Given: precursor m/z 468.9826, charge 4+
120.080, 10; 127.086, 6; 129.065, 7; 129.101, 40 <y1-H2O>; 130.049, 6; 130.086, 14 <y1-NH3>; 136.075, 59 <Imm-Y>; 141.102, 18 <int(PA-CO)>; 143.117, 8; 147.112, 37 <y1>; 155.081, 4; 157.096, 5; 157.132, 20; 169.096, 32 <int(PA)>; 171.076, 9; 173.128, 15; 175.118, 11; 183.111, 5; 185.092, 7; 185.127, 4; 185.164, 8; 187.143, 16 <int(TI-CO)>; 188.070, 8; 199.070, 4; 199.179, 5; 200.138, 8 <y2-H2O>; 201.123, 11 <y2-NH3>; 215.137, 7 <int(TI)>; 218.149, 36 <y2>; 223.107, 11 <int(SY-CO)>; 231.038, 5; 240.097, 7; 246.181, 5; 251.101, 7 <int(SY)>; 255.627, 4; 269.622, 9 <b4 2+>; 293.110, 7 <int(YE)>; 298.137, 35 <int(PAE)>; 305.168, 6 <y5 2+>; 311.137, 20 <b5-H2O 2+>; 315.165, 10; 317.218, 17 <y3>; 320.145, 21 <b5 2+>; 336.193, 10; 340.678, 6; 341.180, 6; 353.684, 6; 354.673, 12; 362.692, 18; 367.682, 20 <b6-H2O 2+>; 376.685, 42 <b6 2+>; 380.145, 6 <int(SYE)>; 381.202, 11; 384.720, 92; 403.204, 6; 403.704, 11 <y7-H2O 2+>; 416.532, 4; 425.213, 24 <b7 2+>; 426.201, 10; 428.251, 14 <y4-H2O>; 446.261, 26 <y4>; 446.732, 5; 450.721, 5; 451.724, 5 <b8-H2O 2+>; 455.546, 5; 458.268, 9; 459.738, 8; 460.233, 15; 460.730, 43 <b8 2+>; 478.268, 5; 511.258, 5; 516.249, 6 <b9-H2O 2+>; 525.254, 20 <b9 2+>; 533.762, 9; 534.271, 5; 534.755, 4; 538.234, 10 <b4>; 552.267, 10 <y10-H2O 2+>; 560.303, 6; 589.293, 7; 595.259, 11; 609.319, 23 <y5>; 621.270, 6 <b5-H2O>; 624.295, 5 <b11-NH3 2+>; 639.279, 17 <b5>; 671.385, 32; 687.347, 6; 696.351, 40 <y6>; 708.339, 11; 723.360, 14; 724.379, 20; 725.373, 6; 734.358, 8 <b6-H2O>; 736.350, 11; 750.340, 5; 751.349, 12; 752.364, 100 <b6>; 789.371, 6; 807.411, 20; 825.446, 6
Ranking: {"DREHTIPAEQSYEVAK": 0.99}
Precursor mass error: -0.0 ppm; Intensity explained: 58%; Bonds covered: 12 of 15; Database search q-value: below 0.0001; Protein's organism: Caenorhabditis elegans; Order not fixed by the main ion series: D1-H4

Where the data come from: Organism of origin: Caenorhabditis elegans. Sample details: material: embryos; treatment: heat stress (26 °C); extract: GFP-Trap immunoprecipitation. The peptides result from digestion with trypsin. Fragmentation was carried out by HCD, with Orbitrap Exploris 480 as the instrument.